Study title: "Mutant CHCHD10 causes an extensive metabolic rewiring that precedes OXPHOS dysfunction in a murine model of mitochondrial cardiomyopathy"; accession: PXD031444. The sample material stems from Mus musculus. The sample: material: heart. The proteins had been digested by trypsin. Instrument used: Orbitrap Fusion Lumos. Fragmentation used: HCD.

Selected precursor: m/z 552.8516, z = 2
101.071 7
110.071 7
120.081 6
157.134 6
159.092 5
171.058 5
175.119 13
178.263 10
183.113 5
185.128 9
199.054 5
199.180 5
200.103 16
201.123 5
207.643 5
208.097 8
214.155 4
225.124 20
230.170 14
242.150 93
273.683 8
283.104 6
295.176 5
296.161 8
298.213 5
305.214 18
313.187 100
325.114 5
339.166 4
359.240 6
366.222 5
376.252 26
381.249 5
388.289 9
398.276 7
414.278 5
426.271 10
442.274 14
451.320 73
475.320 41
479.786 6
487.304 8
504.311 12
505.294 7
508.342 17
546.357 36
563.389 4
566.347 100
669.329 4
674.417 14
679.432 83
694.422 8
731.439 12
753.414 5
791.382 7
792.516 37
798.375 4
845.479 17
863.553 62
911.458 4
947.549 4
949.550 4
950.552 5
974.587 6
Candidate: IQALLDK(+304.21)
Estimated confidence: 98%
Formula: C44[13C]7H90N10[15N]2O14; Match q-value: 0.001; Observed mass: 1103.689 Da
Identified fragments:
313.187	b3
566.347	y2
242.150	b2
679.432	y3
451.320	y1
863.553	y5
792.516	y4
225.124	b2-NH3
305.214	whole tag
200.103	int(QA)
426.271	b4
185.128	int(AL)
487.304	y6-H2O++
296.161	b3-NH3
101.071	immonium Q
398.276	a4
157.134	int(AL-CO)
974.587	y6-NH3
298.213	int(ALL)
295.176	b3-H2O
214.155	a2